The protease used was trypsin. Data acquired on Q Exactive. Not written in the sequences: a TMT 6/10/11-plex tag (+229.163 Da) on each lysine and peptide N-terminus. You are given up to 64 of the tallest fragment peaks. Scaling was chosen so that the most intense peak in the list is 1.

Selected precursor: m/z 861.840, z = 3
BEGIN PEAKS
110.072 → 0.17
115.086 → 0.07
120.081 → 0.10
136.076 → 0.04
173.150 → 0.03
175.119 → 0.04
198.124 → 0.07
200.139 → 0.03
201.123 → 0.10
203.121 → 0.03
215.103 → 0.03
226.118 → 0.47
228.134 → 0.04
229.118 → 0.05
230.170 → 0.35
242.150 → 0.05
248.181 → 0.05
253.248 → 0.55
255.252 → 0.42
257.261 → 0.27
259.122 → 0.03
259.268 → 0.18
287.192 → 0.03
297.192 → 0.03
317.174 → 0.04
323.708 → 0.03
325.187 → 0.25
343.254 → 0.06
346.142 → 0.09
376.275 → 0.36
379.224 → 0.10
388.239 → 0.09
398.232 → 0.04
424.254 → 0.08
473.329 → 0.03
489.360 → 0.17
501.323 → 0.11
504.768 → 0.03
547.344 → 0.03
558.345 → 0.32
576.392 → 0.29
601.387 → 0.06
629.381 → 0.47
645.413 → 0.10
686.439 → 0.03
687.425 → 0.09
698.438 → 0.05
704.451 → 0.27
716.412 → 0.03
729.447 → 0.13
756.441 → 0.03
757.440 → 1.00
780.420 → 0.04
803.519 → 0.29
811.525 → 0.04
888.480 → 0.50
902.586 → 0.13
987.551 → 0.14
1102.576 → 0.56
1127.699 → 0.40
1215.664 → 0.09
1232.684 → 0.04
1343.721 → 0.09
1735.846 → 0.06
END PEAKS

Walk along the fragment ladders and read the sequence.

Converting the precursor at m/z 861.840 (3+) to neutral mass gives 2582.498 Da.

For the y series, read from the C-terminus and start from water plus a proton (19.018):
y1 376.275: +357.257 = K(+229.16)
y2 489.360: +113.085 = L/I
y3 576.392: +87.032 = S
y4 704.451: +128.059 = Q
y5 803.519: +99.068 = V
y6 902.586: +99.067 = V
y8 1127.699: +225.113 = possibly P + Q (order not shown)
The last y ion falls 1455.81 short of MH+, which corresponds to a stretch that the mass alone does not identify

Start at 1.007 (a proton) and follow the b series from the N-terminus:
b1 287.192: +286.185 = G with the terminal +229.16
b2 388.239: +101.047 = T
b3 501.323: +113.084 = L/I
b4 558.345: +57.022 = G
b5 629.381: +71.036 = A
b6 757.440: +128.059 = Q
b7 888.480: +131.040 = M
b8 987.551: +99.071 = V
b9 1102.576: +115.025 = D
b10 1215.664: +113.088 = L/I
b11 1343.721: +128.057 = Q

Given the precursor mass, the b ion at 1343.721 and the y ion at 1127.699 break bonds that are 113.09 apart: L/I

Sequence with mass gaps: GTLGAQMVDLQL<225.113>VVQSLK. L is written for L/I.

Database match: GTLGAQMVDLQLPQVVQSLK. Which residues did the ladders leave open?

PQ accounts for the 225.113 gap (calc. 225.111).
The whole peptide comes to 2582.487 Da, against 2582.498 measured.

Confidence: 0.99
Annotation: internal-PQ-CO at 198.124, internal-QV-CO at 200.139, internal-SL at 201.123, internal-VD at 215.103, internal-PQ at 226.118, internal-QV at 228.134, internal-DL at 229.118, cleaved tag at 230.170, internal-LQ at 242.150, b1 at 287.192, internal-PQV at 325.187, internal-MVD at 346.142, y1 at 376.275, b2 at 388.239, internal-PQVV at 424.254, a3 at 473.329, y2 at 489.360, b3 at 501.323, b4 at 558.345, y3 at 576.392, a5 at 601.387, b5 at 629.381, y4-H2O at 686.439, y4-NH3 at 687.425, y4 at 704.451, a6 at 729.447, b6 at 757.440, y5 at 803.519, b7 at 888.480, y6 at 902.586, b8 at 987.551, b9 at 1102.576, y8 at 1127.699, b10 at 1215.664, b11 at 1343.721